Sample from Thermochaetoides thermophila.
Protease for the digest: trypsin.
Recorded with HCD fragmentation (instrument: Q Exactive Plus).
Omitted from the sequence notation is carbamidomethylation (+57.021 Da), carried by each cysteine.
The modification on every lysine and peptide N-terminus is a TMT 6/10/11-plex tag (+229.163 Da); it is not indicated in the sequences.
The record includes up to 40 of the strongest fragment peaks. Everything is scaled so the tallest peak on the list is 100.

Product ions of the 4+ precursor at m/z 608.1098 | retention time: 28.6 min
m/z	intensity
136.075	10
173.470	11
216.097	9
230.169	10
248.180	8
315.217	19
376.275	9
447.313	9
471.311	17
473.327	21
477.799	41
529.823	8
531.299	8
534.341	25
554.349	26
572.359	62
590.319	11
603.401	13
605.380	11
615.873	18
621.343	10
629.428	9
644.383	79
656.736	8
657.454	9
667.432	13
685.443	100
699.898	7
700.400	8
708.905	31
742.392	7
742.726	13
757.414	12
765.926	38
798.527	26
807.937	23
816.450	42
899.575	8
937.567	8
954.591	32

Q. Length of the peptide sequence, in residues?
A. Its length is 18 residues.

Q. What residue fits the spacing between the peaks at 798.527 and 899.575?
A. The residue mass of threonine (T) is 101.048, which matches the gap of 101.048.

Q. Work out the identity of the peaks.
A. 376.275 y1+ +K; 473.327 y2+ +P; 629.428 y3+ +R; 315.217 y3++; 954.591 y6+ +PID; 477.799 y6++; 534.341 y7++ +L; 615.873 y8++ +Y; 644.383 y9++ +G; 708.905 y10++ +E; 765.926 y11++ +N; 816.450 y12++ +T; 471.311 b3+ +GAI; 572.359 b4+ +T; 685.443 b5+ +L; 798.527 b6+ +I; 899.575 b7+ +T; 937.567 y6-NH3+; 699.898 y10-H2O++; 757.414 y11-NH3++; 807.937 y12-NH3++; 554.349 b4-H2O+; 667.432 b5-H2O+; 216.097 int(TN); 136.075 imm Y; 230.169 whole tag; 700.400 y10-H2O++ isotope

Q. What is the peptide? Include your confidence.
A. GAITLITNEGYLPIDRPK (99%)

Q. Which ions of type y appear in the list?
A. y1, y2, y3, y6, y7, y8, y9, y10, y11 and y12.